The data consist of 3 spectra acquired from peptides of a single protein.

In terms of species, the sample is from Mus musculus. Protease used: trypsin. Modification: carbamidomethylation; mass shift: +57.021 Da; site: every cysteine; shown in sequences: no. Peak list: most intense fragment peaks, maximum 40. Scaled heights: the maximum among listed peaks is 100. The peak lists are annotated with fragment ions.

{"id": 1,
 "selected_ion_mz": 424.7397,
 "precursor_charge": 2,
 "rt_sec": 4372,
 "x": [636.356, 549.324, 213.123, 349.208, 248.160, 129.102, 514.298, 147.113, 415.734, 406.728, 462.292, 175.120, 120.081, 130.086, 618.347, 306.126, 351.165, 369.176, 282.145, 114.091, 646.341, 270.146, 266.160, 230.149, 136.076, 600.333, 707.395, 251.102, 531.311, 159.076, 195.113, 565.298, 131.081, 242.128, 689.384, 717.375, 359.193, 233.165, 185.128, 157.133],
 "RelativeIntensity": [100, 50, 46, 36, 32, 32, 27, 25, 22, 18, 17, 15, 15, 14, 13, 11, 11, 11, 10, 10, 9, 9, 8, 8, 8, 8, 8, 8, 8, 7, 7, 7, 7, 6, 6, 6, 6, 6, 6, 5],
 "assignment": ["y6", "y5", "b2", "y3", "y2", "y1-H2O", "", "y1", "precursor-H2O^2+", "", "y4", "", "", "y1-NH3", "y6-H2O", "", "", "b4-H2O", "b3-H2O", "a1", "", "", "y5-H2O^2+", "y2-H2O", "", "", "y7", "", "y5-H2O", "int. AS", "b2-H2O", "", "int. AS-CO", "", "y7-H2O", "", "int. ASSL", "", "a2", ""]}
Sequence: (+27.99)-LASSLTTK
Chance of being right: 0.85

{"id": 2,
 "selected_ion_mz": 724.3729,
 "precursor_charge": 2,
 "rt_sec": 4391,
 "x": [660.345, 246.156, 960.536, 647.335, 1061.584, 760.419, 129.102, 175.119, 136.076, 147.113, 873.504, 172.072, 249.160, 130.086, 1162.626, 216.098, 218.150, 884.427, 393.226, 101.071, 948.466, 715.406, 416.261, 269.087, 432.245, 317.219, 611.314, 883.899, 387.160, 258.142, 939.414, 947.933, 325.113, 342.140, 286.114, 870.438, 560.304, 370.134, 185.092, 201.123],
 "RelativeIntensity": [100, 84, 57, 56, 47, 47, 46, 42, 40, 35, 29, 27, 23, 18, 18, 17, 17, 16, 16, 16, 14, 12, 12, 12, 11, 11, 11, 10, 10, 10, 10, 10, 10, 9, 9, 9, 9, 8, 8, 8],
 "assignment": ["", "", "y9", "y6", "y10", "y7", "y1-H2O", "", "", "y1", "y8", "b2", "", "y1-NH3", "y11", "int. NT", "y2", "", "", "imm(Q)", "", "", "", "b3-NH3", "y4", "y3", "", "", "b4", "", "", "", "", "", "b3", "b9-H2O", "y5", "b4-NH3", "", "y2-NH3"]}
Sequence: GNNTTSLLSQS(+27.99)VAK
Chance of being right: 0.90

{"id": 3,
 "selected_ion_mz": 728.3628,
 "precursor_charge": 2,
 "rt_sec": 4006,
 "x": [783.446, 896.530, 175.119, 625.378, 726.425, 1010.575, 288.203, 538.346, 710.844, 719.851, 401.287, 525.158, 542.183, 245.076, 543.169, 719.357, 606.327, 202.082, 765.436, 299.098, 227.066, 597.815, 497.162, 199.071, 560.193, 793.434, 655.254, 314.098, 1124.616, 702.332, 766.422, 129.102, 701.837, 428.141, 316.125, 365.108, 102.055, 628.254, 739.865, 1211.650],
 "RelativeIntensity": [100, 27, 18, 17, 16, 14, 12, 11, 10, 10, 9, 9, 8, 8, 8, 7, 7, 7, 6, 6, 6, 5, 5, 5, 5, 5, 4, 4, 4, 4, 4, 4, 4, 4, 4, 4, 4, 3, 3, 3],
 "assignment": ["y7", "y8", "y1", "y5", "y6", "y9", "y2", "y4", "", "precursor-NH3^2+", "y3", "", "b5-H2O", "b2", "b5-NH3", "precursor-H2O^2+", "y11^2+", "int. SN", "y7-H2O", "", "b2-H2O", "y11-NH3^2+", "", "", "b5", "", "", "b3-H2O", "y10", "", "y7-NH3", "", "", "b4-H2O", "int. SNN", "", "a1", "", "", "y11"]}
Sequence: EDSNNLGTSHLLR
Chance of being right: 0.99

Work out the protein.
Cytochrome b-c1 complex subunit 2, mitochondrial (Uqcrc2, Q9DB77).

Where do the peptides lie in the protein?
EDSNNLGTSHLLR (72-84), LASSLTTK (85-92), GNNTTSLLSQSVAK (302-315).

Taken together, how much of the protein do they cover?
A total of 35 of 453 residues (8%).